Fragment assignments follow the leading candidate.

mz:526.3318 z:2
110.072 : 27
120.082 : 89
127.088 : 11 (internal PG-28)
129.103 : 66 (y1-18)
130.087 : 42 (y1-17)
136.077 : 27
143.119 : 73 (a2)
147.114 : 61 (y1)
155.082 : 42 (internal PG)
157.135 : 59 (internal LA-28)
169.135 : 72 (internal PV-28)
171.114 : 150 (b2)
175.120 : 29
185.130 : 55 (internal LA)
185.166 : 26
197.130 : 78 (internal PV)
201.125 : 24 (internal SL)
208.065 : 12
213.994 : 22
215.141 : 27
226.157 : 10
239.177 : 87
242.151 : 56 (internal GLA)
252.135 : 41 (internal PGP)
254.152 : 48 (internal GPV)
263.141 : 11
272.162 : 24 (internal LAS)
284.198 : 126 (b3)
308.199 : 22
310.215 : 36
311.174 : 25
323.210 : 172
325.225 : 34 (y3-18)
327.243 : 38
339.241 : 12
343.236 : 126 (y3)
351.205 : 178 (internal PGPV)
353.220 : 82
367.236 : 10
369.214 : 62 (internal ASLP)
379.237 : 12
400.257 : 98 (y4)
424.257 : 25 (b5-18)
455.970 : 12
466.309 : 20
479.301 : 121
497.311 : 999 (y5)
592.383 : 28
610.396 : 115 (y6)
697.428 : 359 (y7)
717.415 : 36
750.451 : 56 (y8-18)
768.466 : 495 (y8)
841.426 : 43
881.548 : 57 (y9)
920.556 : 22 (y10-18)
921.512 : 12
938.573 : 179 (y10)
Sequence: LGLASLPGPVK
Match confidence: very high
PTMs: none
Calculated mass: 1050.6437 Da
Bond coverage: 9 of 10
Source protein: SURP and G-patch domain-containing protein 1 (SUGP1, Q8IWZ8)
Taxon: Homo sapiens
Observed mass: 1050.649 Da

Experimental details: Biological source: Homo sapiens. Fragmentation mode: HCD.